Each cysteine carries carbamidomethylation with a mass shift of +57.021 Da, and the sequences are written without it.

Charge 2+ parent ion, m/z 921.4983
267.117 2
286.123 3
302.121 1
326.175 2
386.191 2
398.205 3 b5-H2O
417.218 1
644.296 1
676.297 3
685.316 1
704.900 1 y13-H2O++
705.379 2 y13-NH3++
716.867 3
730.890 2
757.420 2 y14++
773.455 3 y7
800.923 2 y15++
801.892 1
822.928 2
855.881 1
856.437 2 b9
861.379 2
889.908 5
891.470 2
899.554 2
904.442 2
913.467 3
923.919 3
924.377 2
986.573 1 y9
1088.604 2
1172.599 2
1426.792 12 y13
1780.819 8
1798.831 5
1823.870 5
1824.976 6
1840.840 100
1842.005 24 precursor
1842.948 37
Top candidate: AGISSPEITNVSAINQIK
Probability correct: 90%
Not ruled out: none in contention
Mods: none
Monoisotopic mass: 1840.9894 Da
Bonds covered: 5 of 17
From protein: Methylmalonyl-CoA mutase metallochaperone MeaB (SAMN05444388_102603, A0A1M5JLZ7)
Residues: 15-32
Species: Flavobacterium johnsoniae
Order taken from the database: A1-I3, P6-T9, N10-V11, S12-K18

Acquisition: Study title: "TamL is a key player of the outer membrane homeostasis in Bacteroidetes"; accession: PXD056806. The origin of the sample is Flavobacterium johnsoniae. Sample details: medium: CYE medium. The digesting enzyme was trypsin. Measured on timsTOF Pro.